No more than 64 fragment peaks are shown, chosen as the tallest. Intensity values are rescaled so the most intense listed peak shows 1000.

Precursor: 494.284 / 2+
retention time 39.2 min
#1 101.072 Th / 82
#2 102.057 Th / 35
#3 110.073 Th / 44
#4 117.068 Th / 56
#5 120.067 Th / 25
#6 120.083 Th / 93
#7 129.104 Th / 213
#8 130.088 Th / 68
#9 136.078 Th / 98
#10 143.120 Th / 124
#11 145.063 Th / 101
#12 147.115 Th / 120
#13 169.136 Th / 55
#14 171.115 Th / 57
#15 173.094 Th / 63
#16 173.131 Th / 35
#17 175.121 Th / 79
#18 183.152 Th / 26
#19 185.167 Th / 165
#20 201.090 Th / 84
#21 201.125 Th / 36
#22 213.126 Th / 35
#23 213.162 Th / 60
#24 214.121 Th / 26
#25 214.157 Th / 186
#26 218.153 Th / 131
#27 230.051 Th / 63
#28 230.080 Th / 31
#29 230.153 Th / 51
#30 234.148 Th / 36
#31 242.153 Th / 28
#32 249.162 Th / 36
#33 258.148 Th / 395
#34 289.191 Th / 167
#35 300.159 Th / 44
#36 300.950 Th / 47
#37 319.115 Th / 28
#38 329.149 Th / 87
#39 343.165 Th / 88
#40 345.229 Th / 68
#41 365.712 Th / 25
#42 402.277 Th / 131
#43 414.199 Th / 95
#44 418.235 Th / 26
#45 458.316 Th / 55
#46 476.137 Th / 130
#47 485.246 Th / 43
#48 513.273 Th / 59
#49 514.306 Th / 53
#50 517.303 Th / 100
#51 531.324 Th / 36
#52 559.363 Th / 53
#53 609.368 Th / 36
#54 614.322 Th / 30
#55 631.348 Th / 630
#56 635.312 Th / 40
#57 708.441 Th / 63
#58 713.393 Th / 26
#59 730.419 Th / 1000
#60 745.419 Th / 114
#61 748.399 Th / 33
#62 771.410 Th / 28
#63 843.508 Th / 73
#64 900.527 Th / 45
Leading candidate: SGIVNDLAAK [near certain, 99%]
Theoretical neutral mass: 986.5397 Da | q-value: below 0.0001 | Neutral mass: 986.553 Da | Stretches of unproven order: none
Peak assignments: y1+ +K 147.115, y2+ +A 218.153, y3+ +A 289.191, y4+ +L 402.277, y5+ +D 517.303, y6+ +N 631.348, y7+ +V 730.419, y7++ 365.712, y8+ +I 843.508, y9+ +G 900.527, b2+ +SG 145.063, b3+ +I 258.148, y1-H2O+ 129.104, y1-NH3+ 130.088, y2-NH3+ 201.125, y6-NH3+ 614.322, y7-NH3+ 713.393, a2+ 117.068, a3+ 230.153, int(GI-CO) 143.120, int(GI) 171.115, int(IV-CO) 185.167, int(IV) 213.162, int(VN) 214.121, int(ND) 230.080, int(DLA) 300.159, int(VND) 329.149, int(NDL) 343.165

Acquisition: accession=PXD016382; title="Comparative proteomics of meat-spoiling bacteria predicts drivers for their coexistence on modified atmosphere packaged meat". Experimental condition: material: bacterial cells; medium: meat simulation medium; time: exponential growth phase. The digestion used trypsin. MS instrument: Q Exactive HF-X | fragmentation: HCD.